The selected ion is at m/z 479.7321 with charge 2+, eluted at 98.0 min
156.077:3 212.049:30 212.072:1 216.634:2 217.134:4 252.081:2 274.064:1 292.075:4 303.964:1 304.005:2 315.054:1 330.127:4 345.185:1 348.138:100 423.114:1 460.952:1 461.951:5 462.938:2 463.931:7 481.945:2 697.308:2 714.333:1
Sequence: LMHEWSR
Match confidence: tentative
Measured neutral mass: 957.450 Da
Explained peaks:
m/z 217.134: a2
m/z 697.308: b5
m/z 714.333: y5

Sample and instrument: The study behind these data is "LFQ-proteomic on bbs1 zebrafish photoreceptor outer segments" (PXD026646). The material is from Danio rerio. Conditions of this sample: material: photoreceptor outer segments (retina); genotype: wild type sibling; time: adult, 5 months; extract: sucrose gradient enriched outer segments. Enzymatic digestion was performed using trypsin. Measured on Q Exactive HF (HCD).